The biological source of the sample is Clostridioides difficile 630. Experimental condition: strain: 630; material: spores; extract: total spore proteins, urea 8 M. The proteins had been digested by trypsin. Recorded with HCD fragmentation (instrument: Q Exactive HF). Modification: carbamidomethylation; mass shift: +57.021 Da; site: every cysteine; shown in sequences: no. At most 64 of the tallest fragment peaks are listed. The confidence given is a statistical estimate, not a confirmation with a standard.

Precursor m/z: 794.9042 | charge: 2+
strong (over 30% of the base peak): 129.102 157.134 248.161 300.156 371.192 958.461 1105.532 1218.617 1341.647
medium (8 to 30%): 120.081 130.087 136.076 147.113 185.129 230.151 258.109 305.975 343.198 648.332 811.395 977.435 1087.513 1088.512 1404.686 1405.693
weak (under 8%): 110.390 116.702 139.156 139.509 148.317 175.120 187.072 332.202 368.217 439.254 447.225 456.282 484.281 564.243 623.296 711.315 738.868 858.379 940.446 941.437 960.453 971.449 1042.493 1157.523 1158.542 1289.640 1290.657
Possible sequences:
1. LADALFFYREDTK | 99%
PTMs: none
Molecular formula: C74H109N17O22
Monoisotopic mass: 1587.7933 Da
Intensity explained: 86%
Backbone bonds with an ion: 9 of 12
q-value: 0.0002
Order not shown by the fragments: L1-A2, R9-D11
Fragment ions:
ion	m/z
y1	147.113
y2	248.161
y5	648.332
y6	811.395
y7	958.461
y8	1105.532
y9	1218.617
y11	1404.686
b2	185.129
b3	300.156
b4	371.192
b5	484.281
b11	1341.647
y1-H2O	129.102
y1-NH3	130.087
y2-H2O	230.151
y7-H2O	940.446
y7-NH3	941.437
y8-H2O	1087.513
y8-NH3	1088.512
a2	157.134
a4	343.198
a5	456.282
AD internal	187.072
ADA internal	258.109
DALF internal	447.225
YRED internal	564.243
imm F	120.081
imm Y	136.076
y11+i	1405.693